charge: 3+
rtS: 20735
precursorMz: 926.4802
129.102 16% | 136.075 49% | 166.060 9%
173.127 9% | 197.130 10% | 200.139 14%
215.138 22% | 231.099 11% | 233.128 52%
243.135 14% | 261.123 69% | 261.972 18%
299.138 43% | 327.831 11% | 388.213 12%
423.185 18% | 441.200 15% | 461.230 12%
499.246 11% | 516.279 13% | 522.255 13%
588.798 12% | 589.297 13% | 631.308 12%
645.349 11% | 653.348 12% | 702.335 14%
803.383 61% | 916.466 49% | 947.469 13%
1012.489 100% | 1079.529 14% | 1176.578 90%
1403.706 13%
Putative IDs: {"AKTELSSSLQTDINLPYITADQSGPK": "90%"}
Formula: C120H197N31O44 | Calculated monoisotopic mass: 2776.4131 Da | Intensity explained: 64% | Cleavages seen: 11 of 25 | Precursor neutral mass: 2776.419 Da
Assigned peaks:
- y4, 388.213
- y5 +Q, 516.279
- y6 +D, 631.308
- y7 +A, 702.335
- y8 +T, 803.383
- y9 +I, 916.466
- y10 +Y, 1079.529
- y11 +P, 1176.578
- y11^2, 588.798
- y12^2 +L, 645.349
- y13 +N, 1403.706
- b2 +AK, 200.139
- y1-H2O, 129.102
- y5-NH3, 499.246
- internal-IT, 215.138
- internal-PY-CO, 233.128
- internal-PY, 261.123
- imm(Y), 136.075
- y11^2+i, 589.297

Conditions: The sample is from Trichoplax sp. H2. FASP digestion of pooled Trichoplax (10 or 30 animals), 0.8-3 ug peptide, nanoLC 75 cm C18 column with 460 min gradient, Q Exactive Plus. Recorded for this sample: material: whole animals. The proteins were cleaved with trypsin. Precursors were fragmented using HCD.